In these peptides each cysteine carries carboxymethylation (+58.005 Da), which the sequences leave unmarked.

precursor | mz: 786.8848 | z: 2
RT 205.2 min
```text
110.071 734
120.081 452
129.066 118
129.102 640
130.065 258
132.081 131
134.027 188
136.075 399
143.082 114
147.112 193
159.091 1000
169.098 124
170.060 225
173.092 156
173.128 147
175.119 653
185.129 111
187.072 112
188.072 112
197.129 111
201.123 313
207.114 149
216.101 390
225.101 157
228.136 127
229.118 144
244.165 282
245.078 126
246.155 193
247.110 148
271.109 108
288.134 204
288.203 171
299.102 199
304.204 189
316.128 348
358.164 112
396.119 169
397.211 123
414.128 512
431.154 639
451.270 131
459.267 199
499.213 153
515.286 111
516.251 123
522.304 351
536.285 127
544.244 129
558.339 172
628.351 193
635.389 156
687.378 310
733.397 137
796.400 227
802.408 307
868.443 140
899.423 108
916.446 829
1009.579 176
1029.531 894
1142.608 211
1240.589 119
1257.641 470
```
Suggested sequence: WEDILNDEVNVAR
Posterior probability: 0.99
PTMs: none
Formula: C68H105N19O24
Calculated monoisotopic mass: 1571.7580 Da
Precursor mass error: -1.9 ppm
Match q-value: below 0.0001
Source protein: Cartilage acidic protein 1 (CRTAC1, F6W730)
Protein positions: 157-169
Neutral mass: 1571.755 Da
Annotation:
```text
110.071 734 <unknown>
120.081 452 <unknown>
129.066 118 <unknown>
129.102 640 <unknown>
130.065 258 <unknown>
132.081 131 <unknown>
134.027 188 <unknown>
136.075 399 <unknown>
143.082 114 <unknown>
147.112 193 <unknown>
159.091 1000 <immonium W>
169.098 124 <unknown>
170.060 225 <unknown>
173.092 156 <unknown>
173.128 147 <unknown>
175.119 653 <y(1)>
185.129 111 <unknown>
187.072 112 <unknown>
188.072 112 <unknown>
197.129 111 <unknown>
201.123 313 <DI-28 internal>
207.114 149 <unknown>
216.101 390 <unknown>
225.101 157 <unknown>
228.136 127 <LN internal>
229.118 144 <DI internal>
244.165 282 <unknown>
245.078 126 <ED internal>
246.155 193 <y(2)>
247.110 148 <unknown>
271.109 108 <unknown>
288.134 204 <a(2)>
288.203 171 <unknown>
299.102 199 <unknown>
304.204 189 <unknown>
316.128 348 <b(2)>
358.164 112 <unknown>
396.119 169 <unknown>
397.211 123 <unknown>
414.128 512 <unknown>
431.154 639 <b(3)>
451.270 131 <unknown>
459.267 199 <y(4)>
499.213 153 <unknown>
515.286 111 <unknown>
516.251 123 <unknown>
522.304 351 <unknown>
536.285 127 <unknown>
544.244 129 <b(4)>
558.339 172 <y(5)>
628.351 193 <unknown>
635.389 156 <unknown>
687.378 310 <y(6)>
733.397 137 <unknown>
796.400 227 <unknown>
802.408 307 <y(7)>
868.443 140 <unknown>
899.423 108 <y(8)-17>
916.446 829 <y(8)>
1009.579 176 <unknown>
1029.531 894 <y(9)>
1142.608 211 <y(10)>
1240.589 119 <unknown>
1257.641 470 <y(11)>
```

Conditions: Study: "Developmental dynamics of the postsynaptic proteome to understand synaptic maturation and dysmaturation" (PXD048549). Species in the dataset: Callithrix jacchus and Mus musculus. Recorded for this sample: health: normal; time: adult; extract: postsynaptic density fraction. The digesting enzyme was trypsin. Spectra were acquired by HCD fragmentation; the instrument was Q Exactive HF-X.